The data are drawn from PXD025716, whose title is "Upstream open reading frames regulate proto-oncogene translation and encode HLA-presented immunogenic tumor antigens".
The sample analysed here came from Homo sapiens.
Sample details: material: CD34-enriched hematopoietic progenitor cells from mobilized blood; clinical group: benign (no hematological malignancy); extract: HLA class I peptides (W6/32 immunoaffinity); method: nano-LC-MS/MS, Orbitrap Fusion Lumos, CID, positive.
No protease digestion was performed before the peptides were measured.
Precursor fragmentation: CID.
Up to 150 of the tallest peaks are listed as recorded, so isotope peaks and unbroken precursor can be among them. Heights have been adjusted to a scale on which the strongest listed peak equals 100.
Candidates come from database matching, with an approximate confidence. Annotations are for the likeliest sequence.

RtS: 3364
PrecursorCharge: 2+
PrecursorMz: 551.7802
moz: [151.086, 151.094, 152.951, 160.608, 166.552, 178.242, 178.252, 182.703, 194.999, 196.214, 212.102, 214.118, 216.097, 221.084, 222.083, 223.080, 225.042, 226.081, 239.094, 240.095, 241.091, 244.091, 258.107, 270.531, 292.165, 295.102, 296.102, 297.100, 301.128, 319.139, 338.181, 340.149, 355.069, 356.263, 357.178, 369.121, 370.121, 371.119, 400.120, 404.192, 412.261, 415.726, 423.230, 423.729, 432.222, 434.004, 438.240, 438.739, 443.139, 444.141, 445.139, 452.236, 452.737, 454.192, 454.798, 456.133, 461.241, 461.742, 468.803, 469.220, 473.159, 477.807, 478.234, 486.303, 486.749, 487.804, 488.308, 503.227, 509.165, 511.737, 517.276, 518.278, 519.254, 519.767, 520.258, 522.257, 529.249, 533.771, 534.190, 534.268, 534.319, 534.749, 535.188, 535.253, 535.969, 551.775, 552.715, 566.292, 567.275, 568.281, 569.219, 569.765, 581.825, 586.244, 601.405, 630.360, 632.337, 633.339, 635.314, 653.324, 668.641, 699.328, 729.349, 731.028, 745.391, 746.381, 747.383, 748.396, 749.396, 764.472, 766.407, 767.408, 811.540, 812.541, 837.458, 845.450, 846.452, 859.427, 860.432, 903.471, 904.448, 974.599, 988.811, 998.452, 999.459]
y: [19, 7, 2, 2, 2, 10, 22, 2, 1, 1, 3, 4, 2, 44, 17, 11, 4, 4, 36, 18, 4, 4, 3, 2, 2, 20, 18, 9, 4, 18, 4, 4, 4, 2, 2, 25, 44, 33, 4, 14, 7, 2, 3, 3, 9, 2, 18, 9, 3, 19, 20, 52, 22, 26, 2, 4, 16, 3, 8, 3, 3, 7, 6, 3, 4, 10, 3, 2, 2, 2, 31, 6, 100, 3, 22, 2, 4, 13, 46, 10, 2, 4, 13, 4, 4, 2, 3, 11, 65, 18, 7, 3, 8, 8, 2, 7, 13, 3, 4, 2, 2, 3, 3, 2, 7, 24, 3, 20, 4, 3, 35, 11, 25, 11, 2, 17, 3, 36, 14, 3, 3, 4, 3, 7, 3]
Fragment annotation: y2 (319.139) | y3 (432.222) | y4 (519.254) | y5 (632.337) | y6 (746.381) | y7 (845.450) | y7 2+ (423.230) | b2 (258.107) | b3 (357.178) | b8 2+ (461.241) | y2-H2O (301.128) | y6-NH3 (729.349) | b2-H2O (240.095) | b3-NH3 (340.149) | b4-NH3 (454.192) | b5-H2O (566.292) | b5-NH3 (567.275) | b6-H2O (653.324) | b7-H2O (766.407) | b8-H2O (903.471) | b8-NH3 (904.448) | b8-H2O 2+ (452.236) | p 2+ (551.775) | int SLH (338.181) | y7 2+ isotope (423.729) | b8-H2O 2+ isotope (452.737) | b8 2+ isotope (461.742) | y4 isotope (520.258) | b5-NH3 isotope (568.281) | y5 isotope (633.339) | y6 isotope (747.383) | b7-H2O isotope (767.408) | y7 isotope (846.452)
First choice: QEVNISLHY (confident, 99%)
Mods: none
Mass error: +0.3 ppm
Share of listed intensity explained: 38%
Cleavages seen: 7 of 8
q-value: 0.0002
Protein: Tumor necrosis factor ligand superfamily member 4 (TNFSF4, P23510)
Residues whose order the peaks leave open: Q1-E2
Probably co-isolated: NENDIITHF, 2+, precursor 551.76. Ions: b2 (244.091) | y3 (404.192) | b4 (473.159) | y4 (517.276) | b5 (586.244) | y5 (630.360) | b6 (699.328) | y7 (859.427)